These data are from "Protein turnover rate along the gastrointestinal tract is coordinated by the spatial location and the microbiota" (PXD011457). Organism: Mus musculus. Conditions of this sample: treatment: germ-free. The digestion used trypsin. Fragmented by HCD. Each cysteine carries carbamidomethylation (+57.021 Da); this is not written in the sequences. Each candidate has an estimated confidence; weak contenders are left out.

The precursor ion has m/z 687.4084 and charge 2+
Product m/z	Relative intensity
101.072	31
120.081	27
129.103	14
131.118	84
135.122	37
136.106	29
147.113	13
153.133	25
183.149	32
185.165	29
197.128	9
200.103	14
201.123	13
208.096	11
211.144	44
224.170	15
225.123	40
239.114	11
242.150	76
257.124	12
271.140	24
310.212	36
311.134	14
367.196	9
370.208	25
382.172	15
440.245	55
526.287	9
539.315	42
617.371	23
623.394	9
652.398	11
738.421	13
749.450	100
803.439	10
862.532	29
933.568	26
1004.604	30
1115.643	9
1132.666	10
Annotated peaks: 101.072 [Q immonium]; 135.122 [y1-H2O]; 136.106 [y1-NH3]; 153.133 [y1]; 183.149 [internal LP-CO]; 200.103 [internal QA]; 211.144 [internal LP]; 224.170 [y2]; 225.123 [b2-NH3]; 242.150 [b2]; 257.124 [internal QQ]; 271.140 [internal QAA]; 310.212 [internal PIV]; 370.208 [b3]; 440.245 [y4]; 526.287 [internal PIVSE]; 539.315 [y5]; 652.398 [y6]; 749.450 [y7]; 862.532 [y8]; 933.568 [y9]; 1004.604 [y10]; 1115.643 [y11-NH3]; 1132.666 [y11]
Likeliest peptide: LQQAALPIVSEAK(+6), firm, 99%
Elemental formula: C55[13C]6H106N16O19
Calculated monoisotopic mass: 1372.8021 Da
Error: +0.1 ppm
Explained intensity: 71%
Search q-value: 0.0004
From protein: Chymotrypsinogen B (Ctrb1, Q9CR35)
Position in protein: 173-185
Precursor neutral mass: 1372.802 Da